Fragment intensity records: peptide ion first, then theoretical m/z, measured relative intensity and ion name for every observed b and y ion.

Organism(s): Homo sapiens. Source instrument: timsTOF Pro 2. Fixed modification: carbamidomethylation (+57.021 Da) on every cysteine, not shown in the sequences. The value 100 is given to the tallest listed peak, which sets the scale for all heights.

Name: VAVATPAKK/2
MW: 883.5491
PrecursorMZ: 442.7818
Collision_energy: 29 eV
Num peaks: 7
270.181 77 b3
443.298 63 y4
544.345 65 y5
610.356 63 b7
615.382 100 y6
714.451 54 y7
785.488 70 y8

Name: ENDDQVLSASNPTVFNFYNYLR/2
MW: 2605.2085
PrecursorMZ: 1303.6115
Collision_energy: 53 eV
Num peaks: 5
701.274 100 b6
989.484 52 y7
1136.552 43 y8
1433.721 49 y11
1470.671 24 b14

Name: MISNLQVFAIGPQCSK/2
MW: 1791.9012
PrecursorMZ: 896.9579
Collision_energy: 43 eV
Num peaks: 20
245.132 14 b2
332.164 14 b3
394.175 19 y3
446.207 30 b4
559.291 20 b5
619.287 21 y5
676.308 100 y6
687.349 21 b6
786.418 37 b7
789.392 22 y7
860.429 27 y8
933.486 8 b8
1004.523 15 b9
1007.498 30 y9
1106.566 19 y10
1117.607 14 b10
1174.629 10 b11
1234.625 10 y11
1347.709 14 y12
1461.752 14 y13

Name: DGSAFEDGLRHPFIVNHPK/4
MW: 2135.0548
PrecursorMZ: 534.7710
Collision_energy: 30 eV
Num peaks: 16
244.166 75 y2
427.748 72 y7(2+)
476.274 72 y8(2+)
478.193 53 b5
495.267 100 y4
544.804 78 y9(2+)
594.336 37 y5
707.420 45 y6
707.907 80 y12(2+)
765.420 48 y13(2+)
821.405 41 b15(2+)
829.942 51 y14(2+)
854.488 53 y7
903.476 71 y15(2+)
951.541 16 y8
1048.469 49 b10

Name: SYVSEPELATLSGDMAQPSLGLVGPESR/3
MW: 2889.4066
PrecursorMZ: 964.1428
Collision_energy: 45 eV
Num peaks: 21
322.672 6 y6(2+)
350.171 71 b3
437.203 41 b4
488.246 38 y4
545.268 50 y5
556.309 100 y11(2+)
566.246 31 b5
644.336 49 y6
721.377 48 y14(2+)
757.420 22 y7
814.442 51 y8
905.425 51 b8
927.526 43 y9
957.983 93 y19(2+)
976.462 51 b9
1014.558 38 y10
1111.611 55 y11
1239.669 46 y12
1277.626 46 b12
1310.706 41 y13
1580.715 41 b15

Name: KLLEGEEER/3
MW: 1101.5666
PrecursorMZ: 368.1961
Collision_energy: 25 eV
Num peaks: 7
355.270 68 b3
431.201 9 y7(2+)
433.204 69 y3
484.313 63 b4
619.268 100 y5
670.377 68 b6
748.311 57 y6

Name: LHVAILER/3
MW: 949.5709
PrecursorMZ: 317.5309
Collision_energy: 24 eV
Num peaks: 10
251.150 93 b2
304.162 72 y2
350.219 28 b3
388.737 3 b7(2+)
417.246 100 y3
419.251 21 y7(2+)
421.256 24 b4
530.330 32 y4
534.340 33 b5
601.367 27 y5

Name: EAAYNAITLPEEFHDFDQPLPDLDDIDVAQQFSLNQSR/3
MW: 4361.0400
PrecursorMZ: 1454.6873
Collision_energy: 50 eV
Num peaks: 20
504.252 32 y4
549.230 77 b5
617.337 39 y5
620.267 54 b6
704.369 100 y6
733.352 49 b7
834.399 89 b8
851.437 81 y7
947.483 47 b9
1136.066 76 y20(2+)
1151.537 57 b20(2+)
1178.591 29 y10
1257.577 71 b22(2+)
1277.660 50 y11
1331.143 50 y23(2+)
1388.657 71 y24(2+)
1392.687 61 y12
1429.146 94 b25(2+)
1457.186 37 y25(2+)
1505.771 38 y13

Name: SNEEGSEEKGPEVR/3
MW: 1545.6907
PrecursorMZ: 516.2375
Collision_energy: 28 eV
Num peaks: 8
460.167 22 b4
472.246 43 y8(2+)
515.762 65 y9(2+)
544.273 61 y10(2+)
608.794 100 y11(2+)
673.315 51 y12(2+)
685.399 63 y6
943.484 77 y8

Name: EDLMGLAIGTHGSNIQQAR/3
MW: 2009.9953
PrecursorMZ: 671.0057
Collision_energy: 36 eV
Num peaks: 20
245.077 38 b2
358.161 32 b3
502.273 26 y4
505.760 54 y9(2+)
584.794 52 y11(2+)
641.337 62 y12(2+)
676.855 67 y13(2+)
729.400 50 y6
733.397 48 y14(2+)
755.372 5 b15(2+)
761.908 100 y15(2+)
816.432 30 y7
827.428 46 y16(2+)
873.454 75 y8
883.431 24 b17(2+)
883.970 50 y17(2+)
941.484 30 y18(2+)
1010.513 30 y9
1111.560 21 y10
1168.582 24 y11

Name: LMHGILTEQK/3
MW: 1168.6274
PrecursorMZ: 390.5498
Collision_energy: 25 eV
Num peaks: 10
382.191 29 b3
404.214 28 y3
439.212 58 b4
463.259 42 y8(2+)
505.262 100 y4
528.779 40 y9(2+)
552.296 68 b5
618.346 36 y5
788.451 12 y7
925.510 30 y8

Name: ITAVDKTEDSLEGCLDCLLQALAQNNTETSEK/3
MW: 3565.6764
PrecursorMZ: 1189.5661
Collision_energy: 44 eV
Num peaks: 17
365.211 61 b7(2+)
464.235 61 y4
561.257 100 y10(2+)
593.278 36 y5
653.318 7 y12(2+)
808.368 26 y7
922.411 15 y8
973.484 64 b9
1060.516 56 b10
1121.507 47 y10
1133.028 53 y20(2+)
1167.054 83 b21(2+)
1223.596 50 b22(2+)
1259.114 23 b23(2+)
1323.143 39 b24(2+)
1546.771 54 y14
1552.232 7 b28(2+)

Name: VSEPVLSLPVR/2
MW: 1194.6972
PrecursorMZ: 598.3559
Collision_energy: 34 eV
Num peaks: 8
371.240 77 y3
413.203 44 b4
571.356 61 y5
684.440 100 y6
783.509 58 y7
880.561 82 y8
1009.604 22 y9
1096.636 14 y10

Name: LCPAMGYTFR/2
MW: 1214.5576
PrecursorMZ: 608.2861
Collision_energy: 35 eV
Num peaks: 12
274.122 12 b2
322.187 10 y2
423.235 9 y3
442.212 8 b4
573.252 4 b5
586.298 6 y4
630.274 4 b6
643.320 33 y5
774.360 33 y6
845.397 25 y7
942.450 100 y8
1102.481 11 y9